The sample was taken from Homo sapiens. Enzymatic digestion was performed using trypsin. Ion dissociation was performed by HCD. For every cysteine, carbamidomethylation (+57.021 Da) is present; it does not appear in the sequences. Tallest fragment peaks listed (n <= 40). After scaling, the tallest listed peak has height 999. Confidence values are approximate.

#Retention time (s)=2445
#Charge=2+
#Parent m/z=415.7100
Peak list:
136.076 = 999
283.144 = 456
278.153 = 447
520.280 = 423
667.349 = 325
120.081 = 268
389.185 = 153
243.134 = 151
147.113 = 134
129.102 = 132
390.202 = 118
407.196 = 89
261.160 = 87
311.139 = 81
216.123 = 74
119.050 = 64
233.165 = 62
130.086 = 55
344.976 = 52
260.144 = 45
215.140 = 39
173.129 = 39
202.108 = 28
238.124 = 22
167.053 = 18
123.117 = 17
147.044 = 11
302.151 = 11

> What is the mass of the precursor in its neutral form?
Using (m/z − 1.00728) × 2, the mass is 829.405 Da.

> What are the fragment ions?
y1 147.113
y2 278.153
y3 407.196
y4 520.280
y5 667.349
b2 311.139
y1-18 129.102
y1-17 130.086
y2-18 260.144
y3-18 389.185
a2 283.144
int. LE-28 215.140
int. FL-28 233.165
int. LE 243.134
int. FL 261.160
int. FLE 390.202
imm. F 120.081
imm. Y 136.076

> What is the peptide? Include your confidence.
{"YFLEMK": "high, 99%"}

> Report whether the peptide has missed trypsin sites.
Missed cleavages: none.

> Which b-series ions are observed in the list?
b2.